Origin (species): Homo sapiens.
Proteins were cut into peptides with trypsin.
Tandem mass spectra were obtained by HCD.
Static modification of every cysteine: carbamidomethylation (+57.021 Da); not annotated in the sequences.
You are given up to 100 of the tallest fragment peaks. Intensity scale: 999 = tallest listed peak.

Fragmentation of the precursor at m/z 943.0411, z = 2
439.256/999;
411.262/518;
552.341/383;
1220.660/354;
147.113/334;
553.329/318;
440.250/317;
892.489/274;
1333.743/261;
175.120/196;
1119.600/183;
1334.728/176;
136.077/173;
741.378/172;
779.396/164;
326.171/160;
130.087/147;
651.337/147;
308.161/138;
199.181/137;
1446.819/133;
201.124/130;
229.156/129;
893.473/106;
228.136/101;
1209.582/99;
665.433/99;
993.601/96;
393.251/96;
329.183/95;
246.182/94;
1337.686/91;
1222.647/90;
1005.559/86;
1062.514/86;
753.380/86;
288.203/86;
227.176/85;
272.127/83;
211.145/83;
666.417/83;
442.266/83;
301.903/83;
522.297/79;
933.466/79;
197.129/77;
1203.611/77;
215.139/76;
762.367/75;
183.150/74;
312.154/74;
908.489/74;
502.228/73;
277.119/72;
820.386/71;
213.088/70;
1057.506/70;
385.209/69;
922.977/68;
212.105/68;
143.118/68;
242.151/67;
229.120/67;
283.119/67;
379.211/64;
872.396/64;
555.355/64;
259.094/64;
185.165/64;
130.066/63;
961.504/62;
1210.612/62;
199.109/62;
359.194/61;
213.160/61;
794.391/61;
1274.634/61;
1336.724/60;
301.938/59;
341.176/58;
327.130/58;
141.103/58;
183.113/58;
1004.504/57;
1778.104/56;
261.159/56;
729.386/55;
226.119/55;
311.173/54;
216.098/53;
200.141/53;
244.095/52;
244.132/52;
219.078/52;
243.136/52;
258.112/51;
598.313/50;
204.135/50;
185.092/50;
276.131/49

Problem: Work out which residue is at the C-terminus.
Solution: Lysine, K.

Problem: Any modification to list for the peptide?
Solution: Yes. To report: cyclisation to pyroglutamate on the N-terminus.

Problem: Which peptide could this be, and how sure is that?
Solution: [Gln->pyro-Glu]-QTLILLTNLLQEEFVK
Assignment confidence: near certain, 99%

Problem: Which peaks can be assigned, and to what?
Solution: 130.087 y1-NH3, 147.113 y1, 185.092 a2, 197.129 internal-TL-H2O, 199.181 internal-LI-CO, 200.141 internal-NL-CO, 213.088 b2, 215.139 internal-TL, 216.098 internal-TN, 227.176 internal-LI, 228.136 internal-NL, 229.156 y2-NH3, 242.151 internal-LQ, 246.182 y2, 258.112 internal-QE, 259.094 internal-EE, 277.119 internal-EF, 308.161 b3-H2O, 311.173 internal-LTN-H2O, 326.171 b3, 329.183 internal-LTN, 393.251 y3, 411.262 a4, 439.256 b4, 442.266 internal-LLTN, 522.297 y4, 552.341 b5, 651.337 y5, 665.433 b6, 762.367 y6-NH3, 779.396 y6, 892.489 y7, 993.601 b9, 1005.559 y8, 1119.600 y9, 1220.660 y10, 1333.743 y11, 1446.819 y12

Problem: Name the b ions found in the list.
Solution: b2, b3, b4, b5, b6 and b9.

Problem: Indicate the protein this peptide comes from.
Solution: Condensin-2 complex subunit D3 (NCAPD3, P42695), residues 997 to 1012.

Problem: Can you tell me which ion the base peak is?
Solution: m/z 439.256, ion b4, the first 4 residues (QTLI), charge 1+.